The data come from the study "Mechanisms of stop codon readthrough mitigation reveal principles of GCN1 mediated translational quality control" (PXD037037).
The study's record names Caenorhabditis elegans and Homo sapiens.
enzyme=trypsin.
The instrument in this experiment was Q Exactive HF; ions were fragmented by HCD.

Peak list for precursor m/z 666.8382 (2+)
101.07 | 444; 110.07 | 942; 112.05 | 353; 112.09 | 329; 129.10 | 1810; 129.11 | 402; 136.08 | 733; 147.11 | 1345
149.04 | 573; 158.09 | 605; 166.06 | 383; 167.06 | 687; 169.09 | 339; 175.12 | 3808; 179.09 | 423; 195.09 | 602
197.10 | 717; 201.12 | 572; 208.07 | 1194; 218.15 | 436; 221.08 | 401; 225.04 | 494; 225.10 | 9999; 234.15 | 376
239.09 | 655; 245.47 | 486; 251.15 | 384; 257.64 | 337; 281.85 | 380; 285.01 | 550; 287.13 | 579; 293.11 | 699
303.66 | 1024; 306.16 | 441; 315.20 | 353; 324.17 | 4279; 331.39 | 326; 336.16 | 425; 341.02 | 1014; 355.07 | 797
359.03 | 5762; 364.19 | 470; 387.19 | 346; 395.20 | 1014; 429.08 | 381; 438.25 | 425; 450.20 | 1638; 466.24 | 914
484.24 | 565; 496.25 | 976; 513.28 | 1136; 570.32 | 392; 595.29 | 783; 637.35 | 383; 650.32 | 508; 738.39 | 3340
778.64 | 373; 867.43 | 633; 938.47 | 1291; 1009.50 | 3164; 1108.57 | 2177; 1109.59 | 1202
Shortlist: {"SHVAAEPQPGPSR": 0.90}
Mods: none; Formula: C56H89N19O19; Calculated monoisotopic mass: 1331.6582 Da; Error: +2.7 ppm; Intensity explained: 55%; Bond coverage: 7 of 12; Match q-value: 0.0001; Source protein: Zinc finger protein 275 (ZNF275, Q9NSD4); Position in protein: 150-162; Species: Homo sapiens; Measured neutral mass: 1331.662 Da; Order not fixed by the main ion series: S1-H2, P7-Q8, P9-S12
Fragment matches: 101.07 = immonium Q; 110.07 = immonium H; 112.09 = immonium R-NH3; 129.11 = immonium R; 158.09 = y1-NH3; 175.12 = y1; 197.10 = a2; 225.10 = b2; 306.16 = b3-H2O; 324.17 = b3; 395.20 = b4; 438.25 = a5; 466.24 = b5; 496.25 = y5-NH3; 513.28 = y5; 595.29 = b6; 738.39 = y7; 867.43 = y8; 938.47 = y9; 1009.50 = y10; 1108.57 = y11